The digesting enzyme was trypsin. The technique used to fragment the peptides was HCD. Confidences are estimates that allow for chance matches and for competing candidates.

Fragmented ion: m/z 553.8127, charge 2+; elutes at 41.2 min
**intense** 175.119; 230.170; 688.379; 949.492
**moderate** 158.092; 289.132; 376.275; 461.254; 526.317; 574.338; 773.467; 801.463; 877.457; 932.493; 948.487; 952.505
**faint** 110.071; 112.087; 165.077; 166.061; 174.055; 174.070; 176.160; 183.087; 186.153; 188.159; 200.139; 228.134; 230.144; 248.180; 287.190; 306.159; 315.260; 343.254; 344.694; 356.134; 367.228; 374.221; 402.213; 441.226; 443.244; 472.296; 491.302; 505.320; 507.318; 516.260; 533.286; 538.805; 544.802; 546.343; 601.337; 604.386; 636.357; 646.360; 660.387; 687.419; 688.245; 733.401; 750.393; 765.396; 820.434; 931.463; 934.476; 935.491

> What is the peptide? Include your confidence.
[+229.1629]-GSSLNIMR, probability 0.99

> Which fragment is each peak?
mz,ion
688.38,b5
175.12,y1
230.17,cleaved tag
801.46,b6
574.34,b4
461.25,b3
289.13,y2-NH3
932.49,b7
773.47,a6
158.09,y1-NH3
546.34,a4
544.80,parent-H2O++
306.16,y2
516.26,y4-NH3
660.39,a5
820.43,y7
228.13,internal LN
533.29,y4
112.09,immonium R-NH3
287.19,b1
374.22,b2
443.24,b3-H2O
402.21,y3-NH3
733.40,y6
646.36,y5
200.14,internal LN-CO

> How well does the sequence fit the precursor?
The calculated m/z comes out at 553.8131, for an error of -0.7 ppm.